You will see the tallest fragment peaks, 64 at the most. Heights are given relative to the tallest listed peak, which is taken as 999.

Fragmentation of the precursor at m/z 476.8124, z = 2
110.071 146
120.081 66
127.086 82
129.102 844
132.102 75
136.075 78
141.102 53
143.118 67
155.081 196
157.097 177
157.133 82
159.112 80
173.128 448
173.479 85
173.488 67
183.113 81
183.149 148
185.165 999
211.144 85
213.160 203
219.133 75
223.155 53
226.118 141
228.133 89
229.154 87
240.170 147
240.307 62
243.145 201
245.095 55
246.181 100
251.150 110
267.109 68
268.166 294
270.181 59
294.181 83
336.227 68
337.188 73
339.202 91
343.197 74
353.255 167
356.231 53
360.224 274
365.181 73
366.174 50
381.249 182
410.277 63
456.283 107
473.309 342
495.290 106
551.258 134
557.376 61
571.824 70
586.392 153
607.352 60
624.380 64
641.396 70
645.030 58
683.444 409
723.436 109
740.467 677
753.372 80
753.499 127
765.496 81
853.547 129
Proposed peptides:
1. VLGPIINKV, probability 0.99
Formula: C45H81N11O11
Calculated mass: 951.6117 Da
Matched intensity: 44%
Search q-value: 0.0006
Measured neutral mass: 951.610 Da
Explained peaks: y2 +KV at 246.181; y3 +N at 360.224; y4 +I at 473.309; y5 +I at 586.392; y6 +P at 683.444; y7 +G at 740.467; y8 +L at 853.547; b2 +VL at 213.160; b3 +G at 270.181; y2-NH3 at 229.154; y3-NH3 at 343.197; y4-NH3 at 456.283; y7-NH3 at 723.436; a2 at 185.165; int LGP at 268.166; int INK at 356.231; int LGPI at 381.249

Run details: The sample material stems from Homo sapiens. The sample: run type: fraction series; strain: SK-N-MC expressing HLA-A*02:01; material: cells; health: Ewing sarcoma; treatment: untreated; extract: HLA class I peptides (bb7.2 immunoprecipitation); fraction: 10. Digestion: none; peptides measured without protease treatment. The measurements were made on Orbitrap Fusion.